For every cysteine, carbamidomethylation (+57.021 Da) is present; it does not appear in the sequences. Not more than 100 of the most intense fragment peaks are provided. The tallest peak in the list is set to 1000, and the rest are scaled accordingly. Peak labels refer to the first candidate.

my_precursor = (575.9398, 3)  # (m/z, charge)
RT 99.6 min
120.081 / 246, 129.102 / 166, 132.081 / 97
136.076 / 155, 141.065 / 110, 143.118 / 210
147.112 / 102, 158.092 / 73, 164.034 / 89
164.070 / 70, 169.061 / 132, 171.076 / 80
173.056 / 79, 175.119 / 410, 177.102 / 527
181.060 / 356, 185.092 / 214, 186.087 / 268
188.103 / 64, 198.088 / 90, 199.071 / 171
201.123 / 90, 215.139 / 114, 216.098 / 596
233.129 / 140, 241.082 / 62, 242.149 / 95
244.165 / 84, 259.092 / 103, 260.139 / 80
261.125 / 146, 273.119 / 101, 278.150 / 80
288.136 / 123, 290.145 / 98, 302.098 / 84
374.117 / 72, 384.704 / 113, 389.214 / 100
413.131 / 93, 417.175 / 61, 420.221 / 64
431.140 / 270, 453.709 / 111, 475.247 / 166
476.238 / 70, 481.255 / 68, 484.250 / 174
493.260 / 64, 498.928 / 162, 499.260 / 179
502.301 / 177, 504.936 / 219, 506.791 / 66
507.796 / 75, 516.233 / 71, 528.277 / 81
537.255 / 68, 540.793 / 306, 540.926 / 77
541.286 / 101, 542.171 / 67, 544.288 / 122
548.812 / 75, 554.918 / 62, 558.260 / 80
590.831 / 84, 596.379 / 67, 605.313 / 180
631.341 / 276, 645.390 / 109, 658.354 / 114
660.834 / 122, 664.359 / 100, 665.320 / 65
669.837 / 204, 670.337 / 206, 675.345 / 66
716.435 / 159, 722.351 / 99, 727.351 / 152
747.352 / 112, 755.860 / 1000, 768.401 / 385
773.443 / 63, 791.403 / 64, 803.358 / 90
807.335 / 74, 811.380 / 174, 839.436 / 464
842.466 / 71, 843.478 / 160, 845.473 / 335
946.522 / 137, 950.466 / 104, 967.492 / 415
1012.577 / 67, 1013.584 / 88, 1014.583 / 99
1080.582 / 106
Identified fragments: {"175.119": "y1 +R", "290.145": "y2 +D", "389.214": "y3 +V", "502.301": "y4 +L", "631.341": "y5 +E", "768.401": "y6 +H", "384.704": "y6^2", "839.436": "y7 +A", "420.221": "y7^2", "967.492": "y8 +Q", "484.250": "y8^2", "1080.582": "y9 +I", "540.793": "y9^2", "605.313": "y10^2 +E", "669.837": "y11^2 +E", "727.351": "y12^2 +D", "755.860": "y13^2 +G", "216.098": "b2 +SQ", "273.119": "b3 +G", "158.092": "y1-NH3", "950.466": "y8-NH3", "475.247": "y8-H2O^2", "660.834": "y11-H2O^2", "747.352": "y13-NH3^2", "811.380": "y14-NH3^2", "198.088": "b2-H2O", "199.071": "b2-NH3", "188.103": "a2", "173.056": "GD internal", "186.087": "QG internal", "241.082": "EE-H2O internal", "242.149": "IQ internal", "259.092": "EE internal", "302.098": "GDE internal", "374.117": "DEE internal", "431.140": "GDEE internal", "670.337": "y11^2+i"}
Top hit: SQGDEEIQAHELVDR (confidence 99%)
PTMs: none | Elemental formula: C70H112N22O29 | Error: +0.6 ppm | Matched intensity: 50% | Bonds covered: 13 of 14 | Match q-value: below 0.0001 | Measured neutral mass: 1724.798 Da

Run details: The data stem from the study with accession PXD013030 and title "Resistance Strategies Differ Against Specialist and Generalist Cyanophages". Sample details: organism: Synechococcus; treatment: cyanophage infection. Digestion of the proteins employed trypsin. Instrument used: Q Exactive. Fragmentation used: HCD.